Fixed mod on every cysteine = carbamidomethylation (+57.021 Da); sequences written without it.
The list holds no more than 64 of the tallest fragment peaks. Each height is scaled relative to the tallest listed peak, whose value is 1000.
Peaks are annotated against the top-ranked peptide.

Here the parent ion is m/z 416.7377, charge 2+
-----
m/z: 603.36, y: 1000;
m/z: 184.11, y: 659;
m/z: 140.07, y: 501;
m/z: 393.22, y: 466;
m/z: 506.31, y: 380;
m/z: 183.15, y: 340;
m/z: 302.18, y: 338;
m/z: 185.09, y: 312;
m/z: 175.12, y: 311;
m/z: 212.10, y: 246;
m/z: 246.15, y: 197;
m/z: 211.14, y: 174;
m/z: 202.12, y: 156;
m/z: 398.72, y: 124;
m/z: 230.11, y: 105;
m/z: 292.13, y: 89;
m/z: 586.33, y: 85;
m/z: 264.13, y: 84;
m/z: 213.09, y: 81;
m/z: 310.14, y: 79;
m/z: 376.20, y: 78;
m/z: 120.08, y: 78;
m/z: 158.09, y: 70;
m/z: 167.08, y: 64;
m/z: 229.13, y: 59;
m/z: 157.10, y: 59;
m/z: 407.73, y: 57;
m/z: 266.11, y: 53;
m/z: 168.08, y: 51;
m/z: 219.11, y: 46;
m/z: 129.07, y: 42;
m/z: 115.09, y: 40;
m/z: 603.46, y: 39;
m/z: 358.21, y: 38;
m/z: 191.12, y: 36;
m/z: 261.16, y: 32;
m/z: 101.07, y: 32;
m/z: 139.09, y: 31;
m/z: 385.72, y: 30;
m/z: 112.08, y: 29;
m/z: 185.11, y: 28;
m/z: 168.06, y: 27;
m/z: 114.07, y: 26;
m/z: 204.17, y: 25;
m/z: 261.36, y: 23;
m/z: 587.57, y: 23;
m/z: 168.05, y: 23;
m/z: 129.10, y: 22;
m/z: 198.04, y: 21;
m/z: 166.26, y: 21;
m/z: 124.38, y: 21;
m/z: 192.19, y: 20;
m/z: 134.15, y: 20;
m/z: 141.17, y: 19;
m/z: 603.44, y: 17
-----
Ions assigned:
y(1) +R: 175.12
y(2) +A: 246.15
y(3) +F: 393.22
y(4) +L: 506.31
y(5) +P: 603.36
y(5)++: 302.18
b(2) +QT: 230.11
y(1)-NH3: 158.09
y(2)-NH3: 229.13
y(3)-NH3: 376.20
y(5)-NH3: 586.33
b(2)-H2O: 212.10
b(2)-NH3: 213.09
b(3)-NH3: 310.14
a(1): 101.07
a(2): 202.12
prec-H2O++: 407.73
internal-PL-CO: 183.15
internal-FA-CO: 191.12
internal-PL: 211.14
internal-FA: 219.11
internal-LF: 261.16
internal-PLF: 358.21
imm(F): 120.08
Interpretation: QTPLFAR
Confidence: 99%
Monoisotopic mass: 831.4603 Da
Mass error: +0.7 ppm
Matched intensity: 64%
Bond coverage: 5 of 6
Order not fixed by the main ion series: Q1-T2

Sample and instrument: Peptides were generated by digestion with trypsin. The fragmentation method was HCD, and the measurements were made on Q Exactive.